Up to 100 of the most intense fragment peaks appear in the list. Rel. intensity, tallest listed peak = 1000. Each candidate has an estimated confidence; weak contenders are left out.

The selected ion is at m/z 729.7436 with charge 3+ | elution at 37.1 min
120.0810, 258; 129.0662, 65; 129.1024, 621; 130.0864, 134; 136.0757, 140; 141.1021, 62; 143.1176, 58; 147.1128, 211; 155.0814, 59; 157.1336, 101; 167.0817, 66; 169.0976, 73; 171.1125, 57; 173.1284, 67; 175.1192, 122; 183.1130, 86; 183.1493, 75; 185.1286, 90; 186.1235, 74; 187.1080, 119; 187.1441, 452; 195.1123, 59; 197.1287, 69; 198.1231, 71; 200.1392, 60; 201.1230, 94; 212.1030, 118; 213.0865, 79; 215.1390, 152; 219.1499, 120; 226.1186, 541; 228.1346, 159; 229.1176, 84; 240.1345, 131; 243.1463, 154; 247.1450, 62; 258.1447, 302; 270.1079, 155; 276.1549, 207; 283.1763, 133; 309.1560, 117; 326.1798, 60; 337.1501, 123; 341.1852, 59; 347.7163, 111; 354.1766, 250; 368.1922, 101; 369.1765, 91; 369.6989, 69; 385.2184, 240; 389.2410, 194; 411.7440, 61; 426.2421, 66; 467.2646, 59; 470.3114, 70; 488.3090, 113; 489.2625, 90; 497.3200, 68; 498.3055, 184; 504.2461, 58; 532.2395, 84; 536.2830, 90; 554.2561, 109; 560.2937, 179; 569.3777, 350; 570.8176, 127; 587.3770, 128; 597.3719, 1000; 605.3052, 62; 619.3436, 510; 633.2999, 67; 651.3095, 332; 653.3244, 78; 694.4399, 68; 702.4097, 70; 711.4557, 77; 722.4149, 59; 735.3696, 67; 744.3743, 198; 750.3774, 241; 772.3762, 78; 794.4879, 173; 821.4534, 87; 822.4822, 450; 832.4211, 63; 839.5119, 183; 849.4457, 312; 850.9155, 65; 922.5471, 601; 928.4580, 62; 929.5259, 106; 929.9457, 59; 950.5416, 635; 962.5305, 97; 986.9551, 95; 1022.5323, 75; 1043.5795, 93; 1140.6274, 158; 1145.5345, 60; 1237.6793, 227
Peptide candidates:
- IDRIVPQQPPNGGLDVVIEK 99%
PTMs: none; Chemical formula: C97H163N27O30; Backbone bonds with an ion: 16 of 19
Assigned peaks: 129.10 [y1-H2O]; 130.09 [y1-NH3]; 147.11 [y1]; 201.12 [a2]; 228.13 [int. GGL]; 229.12 [b2]; 258.14 [y2-H2O]; 276.15 [y2]; 309.16 [int. PPN]; 347.72 [b6++]; 354.18 [int. PQQ]; 368.19 [b3-NH3]; 385.22 [b3]; 389.24 [y3]; 411.74 [b7++]; 467.26 [b8-NH3++]; 470.31 [a4]; 488.31 [y4]; 498.31 [b4]; 536.28 [int. PPNGGL]; 554.26 [int. PNGGLD]; 569.38 [a5]; 570.82 [y11++]; 587.38 [y5]; 597.37 [b5]; 619.34 [y12++]; 702.41 [y6]; 794.49 [a7]; 822.48 [b7]; 922.55 [a8]; 929.53 [y9]; 950.54 [b8]; 1043.58 [y10]; 1140.63 [y11]; 1237.68 [y12]

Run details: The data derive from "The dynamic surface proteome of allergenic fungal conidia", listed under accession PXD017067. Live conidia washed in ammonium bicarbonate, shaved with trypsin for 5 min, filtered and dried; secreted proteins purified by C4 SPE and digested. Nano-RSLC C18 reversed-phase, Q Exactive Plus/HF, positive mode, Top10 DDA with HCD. Experimental condition: organism: Alternaria alternata; material: resting conidia. Protease for the digest: trypsin.